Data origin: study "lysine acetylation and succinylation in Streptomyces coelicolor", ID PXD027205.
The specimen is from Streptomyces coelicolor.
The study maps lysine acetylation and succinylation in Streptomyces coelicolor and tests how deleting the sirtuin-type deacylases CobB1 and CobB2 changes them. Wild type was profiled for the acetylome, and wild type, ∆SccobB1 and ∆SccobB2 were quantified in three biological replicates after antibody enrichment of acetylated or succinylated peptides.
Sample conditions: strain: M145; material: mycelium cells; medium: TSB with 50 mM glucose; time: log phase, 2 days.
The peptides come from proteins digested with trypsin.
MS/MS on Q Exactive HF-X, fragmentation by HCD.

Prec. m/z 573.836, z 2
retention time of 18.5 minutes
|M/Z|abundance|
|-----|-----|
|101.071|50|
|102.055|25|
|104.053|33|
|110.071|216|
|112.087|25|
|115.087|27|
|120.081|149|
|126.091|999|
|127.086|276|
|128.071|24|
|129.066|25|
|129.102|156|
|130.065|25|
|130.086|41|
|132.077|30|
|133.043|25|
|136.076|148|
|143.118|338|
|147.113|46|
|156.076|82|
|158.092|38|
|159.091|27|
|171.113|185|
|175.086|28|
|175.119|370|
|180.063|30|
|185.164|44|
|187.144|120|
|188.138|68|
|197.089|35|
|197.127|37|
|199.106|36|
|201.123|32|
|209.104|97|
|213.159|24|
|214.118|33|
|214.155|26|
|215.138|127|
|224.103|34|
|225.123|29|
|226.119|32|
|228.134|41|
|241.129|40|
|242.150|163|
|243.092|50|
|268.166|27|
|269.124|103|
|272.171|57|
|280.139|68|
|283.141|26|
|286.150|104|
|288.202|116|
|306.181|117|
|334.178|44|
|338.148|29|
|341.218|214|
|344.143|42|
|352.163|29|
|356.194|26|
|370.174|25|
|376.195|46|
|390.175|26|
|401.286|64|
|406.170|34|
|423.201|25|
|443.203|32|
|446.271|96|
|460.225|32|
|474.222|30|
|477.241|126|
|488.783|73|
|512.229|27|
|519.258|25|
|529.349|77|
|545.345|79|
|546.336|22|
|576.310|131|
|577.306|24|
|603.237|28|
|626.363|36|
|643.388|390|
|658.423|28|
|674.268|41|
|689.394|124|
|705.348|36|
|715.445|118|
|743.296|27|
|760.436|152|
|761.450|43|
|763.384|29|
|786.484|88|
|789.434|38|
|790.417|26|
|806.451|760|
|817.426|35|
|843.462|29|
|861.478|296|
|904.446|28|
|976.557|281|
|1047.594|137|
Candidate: VAK(+42.01)YNQLLR 99%
Mods: acetylation on K3
Calculated monoisotopic mass: 1145.6557 Da
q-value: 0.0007
Protein match: Enolase 1 (eno1, Q9F2Q3)
Position in protein: 396-404
Protein's organism: Streptomyces coelicolor
Interpreted peaks: 175.119: y1, 288.202: y2, 401.286: y3, 529.349: y4, 643.388: y5, 806.451: y6, 976.557: y7, 488.783: y7(2+), 1047.594: y8, 171.113: b2, 341.218: b3, 158.092: y1-NH3, 626.363: y5-NH3, 143.118: a2, 356.194: internal-NQL, 406.170: internal-YNQ, 519.258: internal-AK(+42.01)YN, 101.071: imm Q, 112.087: imm R-NH3, 126.091: imm K(ac)-NH3, 136.076: imm Y